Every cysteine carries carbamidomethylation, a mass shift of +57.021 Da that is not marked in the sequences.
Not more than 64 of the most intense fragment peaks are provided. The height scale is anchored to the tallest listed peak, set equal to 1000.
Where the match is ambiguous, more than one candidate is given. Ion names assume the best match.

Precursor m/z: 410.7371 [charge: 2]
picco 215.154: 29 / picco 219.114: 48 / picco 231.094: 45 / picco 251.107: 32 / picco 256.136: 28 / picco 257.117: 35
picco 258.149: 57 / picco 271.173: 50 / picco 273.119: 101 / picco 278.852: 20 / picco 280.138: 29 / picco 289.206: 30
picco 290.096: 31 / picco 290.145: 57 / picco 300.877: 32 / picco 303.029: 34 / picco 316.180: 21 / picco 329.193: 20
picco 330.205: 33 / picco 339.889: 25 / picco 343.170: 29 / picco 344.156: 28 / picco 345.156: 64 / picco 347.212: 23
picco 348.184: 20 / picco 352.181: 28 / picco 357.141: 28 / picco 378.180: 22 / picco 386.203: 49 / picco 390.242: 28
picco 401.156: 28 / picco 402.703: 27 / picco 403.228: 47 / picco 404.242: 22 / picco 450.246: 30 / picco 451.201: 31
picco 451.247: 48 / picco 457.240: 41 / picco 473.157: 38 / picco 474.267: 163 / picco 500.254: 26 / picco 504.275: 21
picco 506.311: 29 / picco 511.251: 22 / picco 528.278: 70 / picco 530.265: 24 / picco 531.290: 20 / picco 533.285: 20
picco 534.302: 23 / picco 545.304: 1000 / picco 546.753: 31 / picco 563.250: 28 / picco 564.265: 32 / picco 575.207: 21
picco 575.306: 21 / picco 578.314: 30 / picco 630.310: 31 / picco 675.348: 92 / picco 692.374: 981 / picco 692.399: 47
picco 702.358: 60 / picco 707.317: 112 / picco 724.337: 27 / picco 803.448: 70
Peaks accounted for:
545.30 y5
692.37 y6
474.27 y4
273.12 y2-NH3
675.35 y6-NH3
528.28 y5-NH3
290.15 y2
386.20 y3-NH3
219.11 internal FA
403.23 y3
457.24 y4-NH3
347.21 b3
329.19 b3-H2O
Best hit: KFAAIDR - secure
Calculated mass: 819.4603 Da
Precursor error: -0.8 ppm
Backbone bonds with an ion: 5 of 6
From protein: Outer membrane protein assembly factor BamD (comL, Q57C87)
Location: 69-75
Organism: Brucella abortus

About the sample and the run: In terms of species, the sample is from Brucella abortus. The sample: material: cell lysate; extract: Strep-tag affinity pull-down of MpcA (MagStrep XT beads). The peptides come from proteins digested with trypsin. The instrument in this experiment was timsTOF Pro.